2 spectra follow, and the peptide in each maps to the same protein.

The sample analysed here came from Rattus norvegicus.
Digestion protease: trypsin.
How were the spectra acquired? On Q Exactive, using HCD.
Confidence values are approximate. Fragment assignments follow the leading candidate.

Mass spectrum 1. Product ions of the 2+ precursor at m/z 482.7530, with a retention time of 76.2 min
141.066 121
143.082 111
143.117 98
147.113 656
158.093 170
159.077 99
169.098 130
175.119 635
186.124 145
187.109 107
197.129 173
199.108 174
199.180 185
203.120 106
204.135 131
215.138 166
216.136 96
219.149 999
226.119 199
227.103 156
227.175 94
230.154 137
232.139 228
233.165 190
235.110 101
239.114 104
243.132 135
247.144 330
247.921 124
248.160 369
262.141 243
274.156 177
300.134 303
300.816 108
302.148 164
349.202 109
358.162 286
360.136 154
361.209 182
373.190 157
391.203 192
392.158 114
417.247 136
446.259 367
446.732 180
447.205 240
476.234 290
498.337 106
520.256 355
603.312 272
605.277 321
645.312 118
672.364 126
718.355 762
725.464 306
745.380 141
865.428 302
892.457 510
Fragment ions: 219.149 a2; 718.355 y6; 147.113 y1; 247.144 b2; 605.277 y5; 865.428 y7; 476.234 y4; 358.162 internal IED; 262.141 y2; 361.209 y3
Putative IDs:
- VFIEDVS[+27.9949]K 0.90

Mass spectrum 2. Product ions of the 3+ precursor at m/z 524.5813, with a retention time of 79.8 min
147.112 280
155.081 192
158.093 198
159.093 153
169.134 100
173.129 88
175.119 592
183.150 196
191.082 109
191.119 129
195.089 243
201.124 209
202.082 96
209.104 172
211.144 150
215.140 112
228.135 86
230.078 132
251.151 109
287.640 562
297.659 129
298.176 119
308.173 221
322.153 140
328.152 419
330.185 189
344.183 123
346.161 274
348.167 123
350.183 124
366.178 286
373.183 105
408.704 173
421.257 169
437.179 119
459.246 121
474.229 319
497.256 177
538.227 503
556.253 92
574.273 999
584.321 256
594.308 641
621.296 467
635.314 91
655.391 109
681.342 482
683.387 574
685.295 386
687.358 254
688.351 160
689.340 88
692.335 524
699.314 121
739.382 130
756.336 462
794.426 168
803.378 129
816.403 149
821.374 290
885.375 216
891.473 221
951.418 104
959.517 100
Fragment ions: 574.273 b5; 175.119 y1; 287.640 b5 2+; 692.335 y6-CH4SO; 538.227 y4; 621.296 y5-CH4SO; 756.336 y6; 328.152 b3-H2O; 685.295 y5; 474.229 y4-CH4SO; 821.374 y7-CH4SO; 366.178 internal HLD; 346.161 b3; 687.358 b6; 885.375 y7; 158.093 y1-NH3; 408.704 b7 2+; 209.104 b2; 816.403 b7; 344.183 b6 2+; 699.314 b12 2+; 459.246 b4; 437.179 y3; 373.183 y3-CH4SO
Putative IDs:
- HAHLDIEAFTM[+15.9949]DR 0.99

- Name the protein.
  Argininosuccinate synthase (Ass1, P09034).

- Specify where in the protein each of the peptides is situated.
  VFIEDVSK (59-66), HAHLDIEAFTMDR (292-304).

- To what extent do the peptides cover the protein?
  21 out of 412 residues (5%).